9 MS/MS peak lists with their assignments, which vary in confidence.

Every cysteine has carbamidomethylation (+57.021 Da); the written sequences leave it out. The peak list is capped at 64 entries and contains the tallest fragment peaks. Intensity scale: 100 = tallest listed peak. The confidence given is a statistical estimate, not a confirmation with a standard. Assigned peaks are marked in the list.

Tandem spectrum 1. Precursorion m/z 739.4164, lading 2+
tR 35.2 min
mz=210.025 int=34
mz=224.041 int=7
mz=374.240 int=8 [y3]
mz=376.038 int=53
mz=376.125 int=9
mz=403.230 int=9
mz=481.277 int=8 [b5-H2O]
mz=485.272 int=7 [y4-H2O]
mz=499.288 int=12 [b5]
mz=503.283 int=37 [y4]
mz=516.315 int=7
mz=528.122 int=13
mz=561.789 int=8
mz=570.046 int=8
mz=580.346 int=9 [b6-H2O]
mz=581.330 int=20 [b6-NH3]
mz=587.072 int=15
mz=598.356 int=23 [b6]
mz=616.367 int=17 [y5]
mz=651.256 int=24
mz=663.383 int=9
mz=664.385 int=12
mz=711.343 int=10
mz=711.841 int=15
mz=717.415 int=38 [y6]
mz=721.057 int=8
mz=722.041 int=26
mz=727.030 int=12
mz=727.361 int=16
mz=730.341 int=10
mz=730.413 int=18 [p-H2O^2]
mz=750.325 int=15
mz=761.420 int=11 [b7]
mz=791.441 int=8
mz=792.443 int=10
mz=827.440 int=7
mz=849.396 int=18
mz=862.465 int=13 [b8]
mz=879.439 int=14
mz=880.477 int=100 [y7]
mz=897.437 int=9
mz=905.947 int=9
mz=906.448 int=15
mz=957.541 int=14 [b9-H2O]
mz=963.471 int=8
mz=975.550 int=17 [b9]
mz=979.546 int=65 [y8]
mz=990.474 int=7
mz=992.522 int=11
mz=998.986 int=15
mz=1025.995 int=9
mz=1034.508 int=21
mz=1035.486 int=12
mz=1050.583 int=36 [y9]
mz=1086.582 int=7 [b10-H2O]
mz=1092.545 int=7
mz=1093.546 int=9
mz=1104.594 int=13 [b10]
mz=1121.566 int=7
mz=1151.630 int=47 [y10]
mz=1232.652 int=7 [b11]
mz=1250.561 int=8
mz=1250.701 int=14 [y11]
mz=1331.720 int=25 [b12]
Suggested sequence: LNVTAVYTIEQVK
Posterior probability: 0.99
Runners-up: none found

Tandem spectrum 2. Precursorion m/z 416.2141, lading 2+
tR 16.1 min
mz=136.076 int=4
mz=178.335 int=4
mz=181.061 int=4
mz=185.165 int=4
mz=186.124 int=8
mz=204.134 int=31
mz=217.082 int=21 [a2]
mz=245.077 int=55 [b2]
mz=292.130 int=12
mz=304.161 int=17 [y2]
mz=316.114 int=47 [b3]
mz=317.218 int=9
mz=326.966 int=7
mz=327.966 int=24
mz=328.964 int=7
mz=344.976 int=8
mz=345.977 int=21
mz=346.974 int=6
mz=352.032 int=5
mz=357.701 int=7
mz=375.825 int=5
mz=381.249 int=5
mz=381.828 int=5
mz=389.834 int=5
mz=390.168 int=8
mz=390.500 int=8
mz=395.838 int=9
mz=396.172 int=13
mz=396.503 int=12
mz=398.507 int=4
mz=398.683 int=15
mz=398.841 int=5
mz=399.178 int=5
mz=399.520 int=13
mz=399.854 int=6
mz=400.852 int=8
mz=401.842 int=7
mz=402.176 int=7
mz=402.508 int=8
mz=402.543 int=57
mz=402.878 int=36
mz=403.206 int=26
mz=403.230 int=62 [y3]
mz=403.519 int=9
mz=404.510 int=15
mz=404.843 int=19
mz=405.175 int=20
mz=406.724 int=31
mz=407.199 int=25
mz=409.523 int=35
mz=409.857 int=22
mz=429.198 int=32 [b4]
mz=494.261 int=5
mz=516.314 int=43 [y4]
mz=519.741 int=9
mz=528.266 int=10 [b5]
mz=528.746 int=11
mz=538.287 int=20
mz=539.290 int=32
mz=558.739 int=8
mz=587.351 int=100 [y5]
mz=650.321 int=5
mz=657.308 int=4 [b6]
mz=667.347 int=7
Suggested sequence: DEALVER
Posterior probability: 0.98
Runners-up: none found

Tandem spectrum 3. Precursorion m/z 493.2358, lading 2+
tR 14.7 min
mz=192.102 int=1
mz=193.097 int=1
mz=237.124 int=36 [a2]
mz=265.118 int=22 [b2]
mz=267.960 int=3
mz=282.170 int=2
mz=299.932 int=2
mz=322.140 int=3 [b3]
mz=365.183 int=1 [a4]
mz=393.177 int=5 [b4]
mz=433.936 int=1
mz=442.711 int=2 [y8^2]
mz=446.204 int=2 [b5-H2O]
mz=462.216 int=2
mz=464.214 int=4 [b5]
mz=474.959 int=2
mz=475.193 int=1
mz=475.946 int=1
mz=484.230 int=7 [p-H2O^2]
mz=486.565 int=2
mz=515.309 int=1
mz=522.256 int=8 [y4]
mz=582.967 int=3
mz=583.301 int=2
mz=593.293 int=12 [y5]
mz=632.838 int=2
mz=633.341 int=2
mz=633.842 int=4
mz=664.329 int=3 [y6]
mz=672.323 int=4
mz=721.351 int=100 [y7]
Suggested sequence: TYGAAPYDK
Posterior probability: 0.99
Runners-up: none found

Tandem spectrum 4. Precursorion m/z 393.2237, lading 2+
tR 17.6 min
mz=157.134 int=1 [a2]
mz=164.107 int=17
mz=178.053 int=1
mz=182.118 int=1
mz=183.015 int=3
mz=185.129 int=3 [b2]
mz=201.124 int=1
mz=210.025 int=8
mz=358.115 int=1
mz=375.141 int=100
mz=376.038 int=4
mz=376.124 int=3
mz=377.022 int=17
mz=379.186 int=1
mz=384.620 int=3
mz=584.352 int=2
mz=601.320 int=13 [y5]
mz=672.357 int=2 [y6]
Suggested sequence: LADLPEK
Posterior probability: 0.90
Runners-up: none found

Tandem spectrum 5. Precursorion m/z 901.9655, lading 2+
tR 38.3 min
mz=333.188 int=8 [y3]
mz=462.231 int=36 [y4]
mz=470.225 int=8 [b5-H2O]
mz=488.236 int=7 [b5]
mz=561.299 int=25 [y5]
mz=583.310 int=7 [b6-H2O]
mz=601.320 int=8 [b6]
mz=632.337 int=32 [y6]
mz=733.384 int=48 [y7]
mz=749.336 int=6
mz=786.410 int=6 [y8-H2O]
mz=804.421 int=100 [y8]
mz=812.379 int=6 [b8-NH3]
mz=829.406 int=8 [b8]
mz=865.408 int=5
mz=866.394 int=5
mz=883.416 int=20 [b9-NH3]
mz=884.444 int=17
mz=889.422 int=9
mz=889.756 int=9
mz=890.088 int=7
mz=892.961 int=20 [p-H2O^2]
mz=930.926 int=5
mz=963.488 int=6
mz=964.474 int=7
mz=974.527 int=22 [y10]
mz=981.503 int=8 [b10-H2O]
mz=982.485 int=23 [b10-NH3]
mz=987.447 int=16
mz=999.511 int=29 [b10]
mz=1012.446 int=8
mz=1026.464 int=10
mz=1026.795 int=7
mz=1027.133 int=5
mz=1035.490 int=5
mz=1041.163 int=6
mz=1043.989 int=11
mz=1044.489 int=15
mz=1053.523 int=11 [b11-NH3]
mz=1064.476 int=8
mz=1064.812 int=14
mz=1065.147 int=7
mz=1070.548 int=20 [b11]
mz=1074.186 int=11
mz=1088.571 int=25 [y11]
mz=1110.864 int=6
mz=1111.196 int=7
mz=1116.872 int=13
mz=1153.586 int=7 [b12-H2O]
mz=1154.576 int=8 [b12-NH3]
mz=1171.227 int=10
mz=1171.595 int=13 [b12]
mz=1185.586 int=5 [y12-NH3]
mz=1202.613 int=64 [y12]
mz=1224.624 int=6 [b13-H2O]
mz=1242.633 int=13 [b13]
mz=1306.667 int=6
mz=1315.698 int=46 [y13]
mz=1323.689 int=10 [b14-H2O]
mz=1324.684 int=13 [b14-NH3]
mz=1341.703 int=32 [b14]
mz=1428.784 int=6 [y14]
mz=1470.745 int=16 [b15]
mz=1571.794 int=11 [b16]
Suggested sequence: STDALLNNAVATAVETGR
Posterior probability: 0.99
Runners-up: none found

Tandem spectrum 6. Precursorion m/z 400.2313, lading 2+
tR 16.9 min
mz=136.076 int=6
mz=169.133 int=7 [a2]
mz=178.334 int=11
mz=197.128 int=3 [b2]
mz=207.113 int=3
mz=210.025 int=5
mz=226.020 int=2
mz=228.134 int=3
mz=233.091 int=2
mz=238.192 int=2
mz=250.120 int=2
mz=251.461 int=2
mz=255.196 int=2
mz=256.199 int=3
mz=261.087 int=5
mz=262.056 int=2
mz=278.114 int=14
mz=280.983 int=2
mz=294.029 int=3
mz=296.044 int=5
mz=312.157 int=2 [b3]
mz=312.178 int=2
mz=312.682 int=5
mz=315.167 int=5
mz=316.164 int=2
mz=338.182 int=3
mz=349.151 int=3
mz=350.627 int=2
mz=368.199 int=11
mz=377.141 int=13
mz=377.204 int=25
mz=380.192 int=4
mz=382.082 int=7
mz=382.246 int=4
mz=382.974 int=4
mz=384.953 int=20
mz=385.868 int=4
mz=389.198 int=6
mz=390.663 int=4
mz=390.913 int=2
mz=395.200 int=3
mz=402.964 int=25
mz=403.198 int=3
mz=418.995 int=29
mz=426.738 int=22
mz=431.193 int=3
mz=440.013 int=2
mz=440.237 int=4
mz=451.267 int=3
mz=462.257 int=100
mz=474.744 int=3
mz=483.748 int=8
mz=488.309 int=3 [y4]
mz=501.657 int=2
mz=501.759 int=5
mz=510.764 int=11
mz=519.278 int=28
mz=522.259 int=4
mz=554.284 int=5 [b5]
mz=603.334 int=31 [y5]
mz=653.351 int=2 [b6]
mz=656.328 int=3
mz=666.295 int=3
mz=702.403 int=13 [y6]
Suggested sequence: PVDEIVK
Posterior probability: 0.70
Runners-up: another sequence or form, 0.30

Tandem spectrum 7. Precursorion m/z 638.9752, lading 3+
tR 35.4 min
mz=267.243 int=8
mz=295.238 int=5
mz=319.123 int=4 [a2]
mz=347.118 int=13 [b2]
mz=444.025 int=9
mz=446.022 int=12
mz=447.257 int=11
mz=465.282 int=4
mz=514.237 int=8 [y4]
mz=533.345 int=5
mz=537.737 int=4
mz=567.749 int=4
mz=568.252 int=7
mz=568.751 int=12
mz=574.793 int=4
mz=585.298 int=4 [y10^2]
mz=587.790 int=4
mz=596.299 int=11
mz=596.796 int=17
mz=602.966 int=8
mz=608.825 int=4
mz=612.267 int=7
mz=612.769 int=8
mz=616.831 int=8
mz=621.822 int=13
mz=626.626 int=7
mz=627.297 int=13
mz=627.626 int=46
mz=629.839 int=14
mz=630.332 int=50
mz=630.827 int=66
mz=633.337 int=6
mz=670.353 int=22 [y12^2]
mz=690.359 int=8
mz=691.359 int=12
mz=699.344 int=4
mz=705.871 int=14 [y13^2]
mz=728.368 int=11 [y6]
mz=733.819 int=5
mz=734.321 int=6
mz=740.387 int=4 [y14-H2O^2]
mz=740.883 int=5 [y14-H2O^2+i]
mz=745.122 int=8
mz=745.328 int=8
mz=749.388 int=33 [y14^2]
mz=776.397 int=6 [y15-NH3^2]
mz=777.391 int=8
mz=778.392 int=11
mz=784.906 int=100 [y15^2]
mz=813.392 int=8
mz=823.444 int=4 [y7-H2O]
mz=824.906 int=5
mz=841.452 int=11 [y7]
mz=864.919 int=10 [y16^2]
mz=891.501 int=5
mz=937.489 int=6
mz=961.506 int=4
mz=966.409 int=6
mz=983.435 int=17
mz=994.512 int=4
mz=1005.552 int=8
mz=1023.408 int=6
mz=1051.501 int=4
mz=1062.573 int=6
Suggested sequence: WCASAGLDNVITLSDHR
Posterior probability: 0.99
Runners-up: none found

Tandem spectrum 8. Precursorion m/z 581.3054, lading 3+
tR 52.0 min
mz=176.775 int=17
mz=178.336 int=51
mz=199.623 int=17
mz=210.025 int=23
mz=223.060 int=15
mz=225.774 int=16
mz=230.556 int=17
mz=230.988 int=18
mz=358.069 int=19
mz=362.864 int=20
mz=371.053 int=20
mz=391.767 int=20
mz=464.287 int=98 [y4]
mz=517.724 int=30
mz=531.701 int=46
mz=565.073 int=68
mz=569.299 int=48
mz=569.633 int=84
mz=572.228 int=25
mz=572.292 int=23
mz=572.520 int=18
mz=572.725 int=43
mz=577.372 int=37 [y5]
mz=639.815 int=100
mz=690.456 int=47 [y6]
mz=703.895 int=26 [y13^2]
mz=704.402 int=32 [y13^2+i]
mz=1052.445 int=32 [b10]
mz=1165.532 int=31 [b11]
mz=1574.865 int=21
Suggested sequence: DGYGQTESTLLIGFLK
Posterior probability: 0.90
Runners-up: none found

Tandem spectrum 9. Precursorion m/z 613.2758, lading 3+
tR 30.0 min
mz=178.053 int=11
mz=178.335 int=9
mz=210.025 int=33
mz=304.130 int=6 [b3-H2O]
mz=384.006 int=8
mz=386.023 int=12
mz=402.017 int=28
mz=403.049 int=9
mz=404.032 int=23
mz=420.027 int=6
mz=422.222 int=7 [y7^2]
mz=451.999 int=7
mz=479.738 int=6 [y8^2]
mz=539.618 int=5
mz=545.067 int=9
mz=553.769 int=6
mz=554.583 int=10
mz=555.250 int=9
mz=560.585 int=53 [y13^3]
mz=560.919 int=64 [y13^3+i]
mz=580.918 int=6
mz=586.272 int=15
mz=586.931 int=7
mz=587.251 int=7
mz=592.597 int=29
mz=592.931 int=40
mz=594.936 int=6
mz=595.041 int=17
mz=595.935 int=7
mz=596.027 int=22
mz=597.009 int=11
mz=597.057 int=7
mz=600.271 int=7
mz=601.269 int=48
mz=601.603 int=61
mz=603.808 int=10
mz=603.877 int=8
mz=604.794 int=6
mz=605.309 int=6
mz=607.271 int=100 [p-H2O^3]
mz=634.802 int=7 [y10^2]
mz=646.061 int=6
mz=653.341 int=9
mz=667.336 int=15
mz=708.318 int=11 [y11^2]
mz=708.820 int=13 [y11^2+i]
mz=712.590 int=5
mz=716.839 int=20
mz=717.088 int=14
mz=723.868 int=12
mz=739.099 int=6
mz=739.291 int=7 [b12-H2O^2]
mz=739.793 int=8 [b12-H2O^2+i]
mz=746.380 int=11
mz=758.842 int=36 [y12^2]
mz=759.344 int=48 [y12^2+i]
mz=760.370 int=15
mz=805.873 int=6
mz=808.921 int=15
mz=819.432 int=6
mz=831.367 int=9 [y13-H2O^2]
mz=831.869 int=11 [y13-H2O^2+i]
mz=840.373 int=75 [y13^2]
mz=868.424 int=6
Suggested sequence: GTYTM(ox)YFDHYAEVPK
Posterior probability: 0.90
Runners-up: none found

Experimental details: The sample originates from Staphylococcus aureus. The proteins had been digested by trypsin. The fragmentation method was CID, and the measurements were made on LTQ Orbitrap.